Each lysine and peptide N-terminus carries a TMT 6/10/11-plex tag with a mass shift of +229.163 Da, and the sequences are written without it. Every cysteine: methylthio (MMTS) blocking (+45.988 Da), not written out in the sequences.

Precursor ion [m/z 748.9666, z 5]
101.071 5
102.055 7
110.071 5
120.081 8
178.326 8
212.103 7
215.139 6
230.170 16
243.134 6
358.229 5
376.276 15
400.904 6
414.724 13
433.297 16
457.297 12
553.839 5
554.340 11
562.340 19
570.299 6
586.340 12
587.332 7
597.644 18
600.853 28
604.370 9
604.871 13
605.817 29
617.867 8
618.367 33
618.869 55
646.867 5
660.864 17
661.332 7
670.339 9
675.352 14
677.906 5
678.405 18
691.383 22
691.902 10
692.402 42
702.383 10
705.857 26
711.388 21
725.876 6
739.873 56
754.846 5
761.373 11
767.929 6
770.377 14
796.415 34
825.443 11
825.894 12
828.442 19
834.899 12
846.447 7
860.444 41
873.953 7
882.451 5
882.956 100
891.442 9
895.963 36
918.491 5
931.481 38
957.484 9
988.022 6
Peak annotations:
376.276  y1 +K
433.297  y2 +G
562.340  y3 +E
691.383  y4 +E
828.442  y5 +H
414.724  y5++
957.484  y6 +E
754.846  y11++
358.229  b1 +Q
457.297  b2 +V
586.340  b3 +E
600.853  b6++ +QEK
675.352  b7++ +C
739.873  b8++ +E
796.415  b9++ +L
860.444  b10++ +Q
895.963  b11++ +A
931.481  b12++ +A
988.022  b13++ +L
570.299  y8-H3PO4++
605.817  y9-H3PO4++
670.339  y10-H3PO4++
705.857  y11-H3PO4++
770.377  y12-H3PO4++
834.899  y13-H3PO4++
891.442  y14-H3PO4++
215.139  EL-CO internal
243.134  EL internal
101.071  imm Q
102.055  imm E
110.071  imm H
230.170  intact tag
Suggested sequence: QVEQEKCELQAALEEAEAS[Phospho]LEHEEGK
How sure: 0.50
Lower-ranked matches: QVEQEKCEIQAALEEAEAS[Phospho]LEHEEGK (0.50)
Leucine and isoleucine cannot be told apart here.
Observed mass: 3739.797 Da

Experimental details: Derived from Mus musculus. Proteins were subjected to digestion with trypsin. Acquisition was done on Orbitrap Fusion Lumos.